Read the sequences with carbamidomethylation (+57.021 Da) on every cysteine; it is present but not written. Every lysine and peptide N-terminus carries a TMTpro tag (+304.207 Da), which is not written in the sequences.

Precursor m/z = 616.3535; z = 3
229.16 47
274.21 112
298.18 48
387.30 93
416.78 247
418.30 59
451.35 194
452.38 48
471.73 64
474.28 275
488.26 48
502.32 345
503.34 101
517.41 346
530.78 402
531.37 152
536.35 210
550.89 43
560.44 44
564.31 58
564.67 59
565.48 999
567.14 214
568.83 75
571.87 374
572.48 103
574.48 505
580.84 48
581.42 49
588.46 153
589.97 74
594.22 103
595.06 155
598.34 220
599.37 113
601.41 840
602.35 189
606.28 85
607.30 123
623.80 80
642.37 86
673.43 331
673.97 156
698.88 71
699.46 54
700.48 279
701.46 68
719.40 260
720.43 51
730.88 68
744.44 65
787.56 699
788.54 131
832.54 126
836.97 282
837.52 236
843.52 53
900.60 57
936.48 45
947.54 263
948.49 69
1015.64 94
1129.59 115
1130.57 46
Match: DGEIIDLSVVDLVR
Estimated probability: 99%
Elemental formula: C75[13C]7H140N18[15N]2O27 | Monoisotopic mass: 1846.0372 Da | Error: +0.8 ppm | Intensity explained: 54% | Bonds covered: 11 of 13 | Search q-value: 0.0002 | Source protein: Catalase (KY5_1531c, A0A291Q4C0) | Taxon: Streptomyces formicae | Stretches of unproven order: D1-E3
Assignments:
229.16 47 unknown
274.21 112 y2
298.18 48 unknown
387.30 93 y3
416.78 247 b5 2+
418.30 59 unknown
451.35 194 unknown
452.38 48 unknown
471.73 64 unknown
474.28 275 b6 2+
488.26 48 unknown
502.32 345 y4
503.34 101 y4 M+1
517.41 346 unknown
530.78 402 b7 2+
531.37 152 unknown
536.35 210 unknown
550.89 43 unknown
560.44 44 unknown
564.31 58 unknown
564.67 59 unknown
565.48 999 unknown
567.14 214 unknown
568.83 75 unknown
571.87 374 unknown
572.48 103 unknown
574.48 505 b8 2+
580.84 48 unknown
581.42 49 unknown
588.46 153 unknown
589.97 74 unknown
594.22 103 unknown
595.06 155 unknown
598.34 220 unknown
599.37 113 unknown
601.41 840 y5
602.35 189 y5 M+1
606.28 85 b3
607.30 123 unknown
623.80 80 b9 2+
642.37 86 unknown
673.43 331 b10 2+
673.97 156 unknown
698.88 71 unknown
699.46 54 unknown
700.48 279 y6
701.46 68 unknown
719.40 260 b4
720.43 51 b4 M+1
730.88 68 b11 2+
744.44 65 unknown
787.56 699 y7 or b12 2+
788.54 131 unknown
832.54 126 b5
836.97 282 b13 2+
837.52 236 unknown
843.52 53 unknown
900.60 57 y8
936.48 45 unknown
947.54 263 b6
948.49 69 b6 M+1
1015.64 94 y9
1129.59 115 b8-H2O
1130.57 46 b8-H2O M+1

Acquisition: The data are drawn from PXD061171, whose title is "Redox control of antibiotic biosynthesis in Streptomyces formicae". Organism: Streptomyces formicae. Recorded for this sample: material: whole-cell biomass; medium: SFM agar; time: 5 days growth. The sample was digested using trypsin. The spectra come from Orbitrap Eclipse, and fragmentation was by CID. Expect fragment mass errors of up to 0.5 m/z.